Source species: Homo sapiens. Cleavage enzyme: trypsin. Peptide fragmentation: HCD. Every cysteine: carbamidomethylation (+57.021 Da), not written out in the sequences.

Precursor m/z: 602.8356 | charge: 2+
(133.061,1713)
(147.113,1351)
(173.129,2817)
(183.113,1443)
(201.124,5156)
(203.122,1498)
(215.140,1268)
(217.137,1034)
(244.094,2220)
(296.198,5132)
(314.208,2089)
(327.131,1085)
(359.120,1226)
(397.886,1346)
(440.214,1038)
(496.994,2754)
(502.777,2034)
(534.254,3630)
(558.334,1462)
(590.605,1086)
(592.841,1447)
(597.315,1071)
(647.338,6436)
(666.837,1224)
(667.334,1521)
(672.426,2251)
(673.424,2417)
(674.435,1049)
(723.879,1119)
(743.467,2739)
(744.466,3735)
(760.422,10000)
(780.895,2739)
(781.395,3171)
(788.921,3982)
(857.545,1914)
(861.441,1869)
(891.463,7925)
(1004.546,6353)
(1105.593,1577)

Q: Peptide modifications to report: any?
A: None.

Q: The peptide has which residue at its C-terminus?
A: K, that is, lysine.

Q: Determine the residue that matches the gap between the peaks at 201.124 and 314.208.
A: The interval measures 113.084 and matches leucine or isoleucine (L/I), residue mass 113.084.

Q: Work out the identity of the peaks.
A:
147.113 → y1 +K
534.254 → y5
647.338 → y6 +L
760.422 → y7 +L
891.463 → y8 +M
1004.546 → y9 +L
502.777 → y9++
1105.593 → y10 +T
201.124 → b2 +VT
314.208 → b3 +L
558.334 → b5 +ML
183.113 → b2-H2O
296.198 → b3-H2O
173.129 → a2
215.140 → int. TL
244.094 → int. DQ

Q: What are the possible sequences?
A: VTLMLLDQSGK
Confidence: 0.99